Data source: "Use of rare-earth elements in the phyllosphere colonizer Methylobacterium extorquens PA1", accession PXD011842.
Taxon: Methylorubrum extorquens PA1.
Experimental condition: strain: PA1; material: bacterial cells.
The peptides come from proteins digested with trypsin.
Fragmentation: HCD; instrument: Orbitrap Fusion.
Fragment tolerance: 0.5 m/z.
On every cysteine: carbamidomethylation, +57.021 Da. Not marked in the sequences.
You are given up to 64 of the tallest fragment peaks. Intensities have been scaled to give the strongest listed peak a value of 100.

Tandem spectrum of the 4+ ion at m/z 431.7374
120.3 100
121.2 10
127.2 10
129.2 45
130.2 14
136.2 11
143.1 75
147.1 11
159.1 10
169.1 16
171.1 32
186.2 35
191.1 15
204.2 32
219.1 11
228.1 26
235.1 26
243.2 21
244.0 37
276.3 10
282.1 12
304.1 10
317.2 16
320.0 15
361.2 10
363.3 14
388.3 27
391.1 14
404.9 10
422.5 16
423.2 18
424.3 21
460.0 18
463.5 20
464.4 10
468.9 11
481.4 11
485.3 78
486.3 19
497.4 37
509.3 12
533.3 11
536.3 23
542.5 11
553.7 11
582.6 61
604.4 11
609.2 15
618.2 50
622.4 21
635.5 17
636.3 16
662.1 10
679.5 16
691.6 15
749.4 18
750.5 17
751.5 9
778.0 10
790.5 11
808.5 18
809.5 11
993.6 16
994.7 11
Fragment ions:
m/z 147.1: y1 +K
m/z 204.2: y2 +G
m/z 317.2: y3 +I
m/z 388.3: y4 +A
m/z 485.3: y5 +P
m/z 243.2: y5^2+
m/z 622.4: y6 +H
m/z 808.5: y7 +W
m/z 404.9: y7^2+
m/z 468.9: y8^2+ +K
m/z 993.6: y9 +G
m/z 497.4: y9^2+
m/z 582.6: y11^2+ +GI
m/z 691.6: y13^2+ +FA
m/z 171.1: b2 +VA
m/z 228.1: b3 +G
m/z 129.2: y1-H2O
m/z 186.2: y2-H2O
m/z 604.4: y6-H2O
m/z 790.5: y7-H2O
m/z 143.1: a2
m/z 618.2: b7 or y12^2+
m/z 120.3: immonium F
m/z 159.1: immonium W
m/z 486.3: y5 isotope
m/z 809.5: y7 isotope
m/z 994.7: y9 isotope
Putative IDs:
1. VAGDFAGIGKWHPAIGK (confidence 99%)
Chemical formula: C81H122N22O20 | Share of listed intensity explained: 60% | Bonds covered: 13 of 16